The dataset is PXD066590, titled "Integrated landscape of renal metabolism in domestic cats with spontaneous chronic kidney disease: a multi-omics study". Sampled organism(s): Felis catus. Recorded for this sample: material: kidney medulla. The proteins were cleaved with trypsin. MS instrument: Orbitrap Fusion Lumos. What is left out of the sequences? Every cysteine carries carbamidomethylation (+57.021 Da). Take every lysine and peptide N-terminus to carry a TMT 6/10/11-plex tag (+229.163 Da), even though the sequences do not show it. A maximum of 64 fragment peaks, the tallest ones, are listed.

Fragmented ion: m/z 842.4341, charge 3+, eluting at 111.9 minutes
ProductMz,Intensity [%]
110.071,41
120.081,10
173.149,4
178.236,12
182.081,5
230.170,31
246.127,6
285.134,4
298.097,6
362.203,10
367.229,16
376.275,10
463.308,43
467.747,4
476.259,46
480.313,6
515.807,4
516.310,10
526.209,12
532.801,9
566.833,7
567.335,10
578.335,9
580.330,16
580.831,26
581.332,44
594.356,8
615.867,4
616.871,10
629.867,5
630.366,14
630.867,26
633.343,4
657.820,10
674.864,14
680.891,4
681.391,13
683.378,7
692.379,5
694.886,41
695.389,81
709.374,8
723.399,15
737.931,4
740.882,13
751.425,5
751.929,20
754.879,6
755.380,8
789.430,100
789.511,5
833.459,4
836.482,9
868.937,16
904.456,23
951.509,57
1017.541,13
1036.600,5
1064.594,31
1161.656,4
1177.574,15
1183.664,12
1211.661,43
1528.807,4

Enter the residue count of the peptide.
Number of residues: 17.

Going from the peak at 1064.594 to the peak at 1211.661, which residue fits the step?
The distance between the peaks is 147.067, which fits the residue mass of phenylalanine (F), 147.068.

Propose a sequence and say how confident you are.
HLNEIDLFHCIDPNDSK (secure, 99%)

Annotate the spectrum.
376.275 (y1), 463.308 (y2), 578.335 (y3), 692.379 (y4), 789.430 (y5), 904.456 (y6), 1017.541 (y7), 1177.574 (y8), 657.820 (y9++), 367.229 (b1), 480.313 (b2), 594.356 (b3), 723.399 (b4), 362.203 (b4++), 836.482 (b5), 951.509 (b6), 476.259 (b6++), 1064.594 (b7), 532.801 (b7++), 1211.661 (b8), 674.864 (b9++), 754.879 (b10++), 868.937 (b12++), 467.747 (b6-NH3++), 1036.600 (a7), 1183.664 (a8), 285.134 (int FH), 298.097 (int HC), 526.209 (int HCID), 110.071 (immonium H), 120.081 (immonium F), 230.170 (intact tag), 755.380 (b10++ isotope)

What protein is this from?
Prostaglandin E synthase 3 (PTGES3, A0ABI7X6Q5), residues 53 to 69.

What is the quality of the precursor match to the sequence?
The deviation from the calculated m/z of 842.4335 is +0.7 ppm.